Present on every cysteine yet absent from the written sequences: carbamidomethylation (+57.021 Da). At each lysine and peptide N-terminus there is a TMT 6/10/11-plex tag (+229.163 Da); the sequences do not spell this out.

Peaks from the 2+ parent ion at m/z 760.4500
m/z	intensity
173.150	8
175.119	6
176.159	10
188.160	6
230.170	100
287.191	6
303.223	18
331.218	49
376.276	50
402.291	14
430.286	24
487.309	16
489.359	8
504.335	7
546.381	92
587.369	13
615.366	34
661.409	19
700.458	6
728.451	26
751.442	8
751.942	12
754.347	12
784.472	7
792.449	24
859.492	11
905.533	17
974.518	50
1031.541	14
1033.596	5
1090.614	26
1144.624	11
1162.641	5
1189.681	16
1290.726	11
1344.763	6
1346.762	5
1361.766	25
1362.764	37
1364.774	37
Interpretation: TVGQLMDGLK
Estimated confidence: 0.99
Theoretical neutral mass: 1518.8845 Da; Mass error: +0.6 ppm; Matched intensity: 78%; Protein match: Autotaxin (Enpp2, Q64610); Species: Rattus norvegicus; Residues the ladder does not order: none
Peak assignments:
376.28	y1
489.36	y2
546.38	y3
661.41	y4
792.45	y5
905.53	y6
1033.60	y7
1090.61	y8
1189.68	y9
331.22	b1
430.29	b2
487.31	b3
615.37	b4
728.45	b5
859.49	b6
974.52	b7
1031.54	b8
1144.62	b9
303.22	a1
402.29	a2
587.37	a4
700.46	a5
751.44	precursor-H2O²⁺
751.94	precursor-NH3²⁺
230.17	cleaved tag

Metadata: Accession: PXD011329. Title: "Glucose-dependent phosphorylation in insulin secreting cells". The sample material stems from Rattus norvegicus. Experimental condition: strain: INS-1E; material: cell lysate; medium: Krebs-Ringer bicarbonate HEPES buffer; multiplexed conditions: high glucose 16.7 mM and low glucose 2.5 mM at 5, 30 and 60 min. Protease: trypsin. The spectra were recorded on LTQ Orbitrap Elite.